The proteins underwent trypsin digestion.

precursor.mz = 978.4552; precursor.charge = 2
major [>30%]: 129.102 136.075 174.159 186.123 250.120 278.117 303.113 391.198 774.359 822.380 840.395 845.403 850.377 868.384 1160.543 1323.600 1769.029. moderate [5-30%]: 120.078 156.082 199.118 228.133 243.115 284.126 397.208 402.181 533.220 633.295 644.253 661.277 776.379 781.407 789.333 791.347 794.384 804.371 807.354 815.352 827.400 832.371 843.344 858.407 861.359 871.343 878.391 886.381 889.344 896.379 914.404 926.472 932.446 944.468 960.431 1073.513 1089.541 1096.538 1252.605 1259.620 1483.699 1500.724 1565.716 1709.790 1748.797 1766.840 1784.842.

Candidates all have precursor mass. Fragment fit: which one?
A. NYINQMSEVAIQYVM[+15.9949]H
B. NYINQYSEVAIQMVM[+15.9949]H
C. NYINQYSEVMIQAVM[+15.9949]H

B, namely NYINQYSEVAIQMVM[+15.9949]H. b and y ions matched to peaks: 7 for A, 14 for B and 12 for C.

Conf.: 98%
Fragment annotation: 136.075 imm Y, 250.120 a2+, 278.117 b2+, 303.113 y2+, 391.198 b3+, 402.181 y3+, 533.220 y4+, 633.295 b5+, 644.253 y5-NH3+, 661.277 y5+, 774.359 y6+, 781.407 y7-CH4SO+, 845.403 y7+, 944.468 y8+, 1073.513 y9+, 1160.543 y10+, 1323.600 y11+, 1565.716 y13+